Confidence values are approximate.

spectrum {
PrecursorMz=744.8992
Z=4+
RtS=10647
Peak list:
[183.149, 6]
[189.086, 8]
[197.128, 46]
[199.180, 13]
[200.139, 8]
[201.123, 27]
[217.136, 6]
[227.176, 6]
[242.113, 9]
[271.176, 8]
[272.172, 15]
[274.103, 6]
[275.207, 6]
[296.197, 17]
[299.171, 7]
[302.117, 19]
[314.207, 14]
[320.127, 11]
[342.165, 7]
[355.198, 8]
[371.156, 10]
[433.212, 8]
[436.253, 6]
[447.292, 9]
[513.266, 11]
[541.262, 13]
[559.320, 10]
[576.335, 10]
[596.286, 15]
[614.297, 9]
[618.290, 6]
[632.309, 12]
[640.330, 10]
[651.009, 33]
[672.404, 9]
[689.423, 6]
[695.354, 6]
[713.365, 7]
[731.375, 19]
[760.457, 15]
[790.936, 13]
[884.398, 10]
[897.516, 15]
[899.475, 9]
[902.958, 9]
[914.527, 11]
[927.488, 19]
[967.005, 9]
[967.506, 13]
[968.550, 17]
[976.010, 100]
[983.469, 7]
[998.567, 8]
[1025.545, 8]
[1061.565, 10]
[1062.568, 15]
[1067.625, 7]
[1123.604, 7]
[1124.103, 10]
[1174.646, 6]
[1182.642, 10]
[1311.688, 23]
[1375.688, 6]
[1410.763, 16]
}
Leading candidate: STMIAAGVPVVPGSEGLVEDVAHAIETAKK - 99%
Modifications: none
Chemical formula: C130H218N34O43S
Precursor mass error: +1.3 ppm
Source protein: Biotin carboxylase (accC, Q8KG13)
Protein positions: 121-150
Observed mass: 2975.568 Da
Order not fixed by the main ion series: S1-T2, A5-G7, P9-V10, P12-E15, G16-L17, T27-A28
Peak annotations:
b2: 189.086
int(VP): 197.128
int(AK): 200.139
int(PGS): 242.113
int(GSE): 274.103
y2: 275.207
int(VPV): 296.197
int(AAGV): 299.171
b3-H2O: 302.117
b3: 320.127
int(PGSE): 371.156
b4: 433.212
y4: 447.292
int(PGSEGL): 541.262
y5: 576.335
b7-H2O: 614.297
b7: 632.309
y19+++: 651.009
y6: 689.423
b8-H2O: 713.365
b8: 731.375
y7: 760.457
y15++: 790.936
y8: 897.516
b10: 927.488
y19-H2O++: 967.005
y19-NH3++: 967.506
y9: 968.550
y19++: 976.010
y20++: 1025.545
y10: 1067.625
y11: 1182.642
y12: 1311.688
y13: 1410.763
Likely also present: TVLIM(+15.99)ELINNIAK [z=2] - b2 201.123, b3 314.207, y5 559.320, y6 672.404, y8 914.527, y9 1061.565, y10 1174.646

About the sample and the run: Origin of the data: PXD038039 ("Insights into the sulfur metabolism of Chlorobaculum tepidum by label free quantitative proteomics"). The sample was sourced from Chlorobaculum tepidum TLS. The sample: material: whole cell lysate; time: 40 hours post incubation. The digestion used trypsin. Fragmentation used: HCD.